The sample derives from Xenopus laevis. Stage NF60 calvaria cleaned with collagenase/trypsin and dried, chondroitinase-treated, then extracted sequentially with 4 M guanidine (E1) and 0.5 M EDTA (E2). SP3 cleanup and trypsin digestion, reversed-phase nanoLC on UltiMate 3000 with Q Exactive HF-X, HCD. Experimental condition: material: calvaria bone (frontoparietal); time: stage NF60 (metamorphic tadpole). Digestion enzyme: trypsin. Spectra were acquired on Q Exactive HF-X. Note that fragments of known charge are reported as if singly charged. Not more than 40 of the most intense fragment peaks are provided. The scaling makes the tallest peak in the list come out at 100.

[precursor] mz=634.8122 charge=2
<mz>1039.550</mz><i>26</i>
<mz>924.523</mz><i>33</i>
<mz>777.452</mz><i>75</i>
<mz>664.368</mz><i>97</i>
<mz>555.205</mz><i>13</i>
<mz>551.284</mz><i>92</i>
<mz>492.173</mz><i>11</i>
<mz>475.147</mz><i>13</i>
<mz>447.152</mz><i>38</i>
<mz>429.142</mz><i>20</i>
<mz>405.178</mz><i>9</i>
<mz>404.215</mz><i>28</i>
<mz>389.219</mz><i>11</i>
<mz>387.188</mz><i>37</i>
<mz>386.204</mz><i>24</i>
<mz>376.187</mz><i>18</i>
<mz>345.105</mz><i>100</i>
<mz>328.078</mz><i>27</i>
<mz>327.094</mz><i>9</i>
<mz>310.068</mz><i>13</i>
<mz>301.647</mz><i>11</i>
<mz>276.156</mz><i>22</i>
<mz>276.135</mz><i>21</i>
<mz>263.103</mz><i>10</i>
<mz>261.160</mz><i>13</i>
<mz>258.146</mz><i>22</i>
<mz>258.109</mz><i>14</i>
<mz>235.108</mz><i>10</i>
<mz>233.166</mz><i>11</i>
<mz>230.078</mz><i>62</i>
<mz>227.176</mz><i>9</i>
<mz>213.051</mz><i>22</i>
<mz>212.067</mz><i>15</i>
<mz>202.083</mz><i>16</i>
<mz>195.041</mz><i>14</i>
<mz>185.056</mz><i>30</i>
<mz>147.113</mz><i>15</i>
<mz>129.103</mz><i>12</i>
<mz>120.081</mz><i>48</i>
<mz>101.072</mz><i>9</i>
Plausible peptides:
1. DNDFLLFQEK: 0.99
Modifications: none; Formula: C58H85N13O19; Calculated monoisotopic mass: 1267.6085 Da; Error: +1.1 ppm; Cleavages seen: 8 of 9
Assignments: 345.105 (b3), 664.368 (y5), 551.284 (y4), 777.452 (y6), 230.078 (b2), 120.081 (imm. F), 387.188 (y3-NH3), 924.523 (y7), 404.215 (y3), 328.078 (b3-NH3), 1039.550 (y8), 386.204 (y3-H2O), 258.146 (y2-H2O), 276.156 (y2), 213.051 (b2-NH3), 276.135 (internal FQ), 376.187 (internal DFL), 202.083 (a2), 212.067 (b2-H2O), 147.113 (y1), 258.109 (internal QE), 475.147 (b4-NH3), 261.160 (internal FL), 129.103 (y1-H2O), 492.173 (b4), 233.166 (internal FL-CO), 389.219 (internal LFQ), 235.108 (internal DF-CO), 263.103 (internal DF), 405.178 (internal FQE), 227.176 (internal LL), 327.094 (b3-H2O), 101.072 (imm. Q)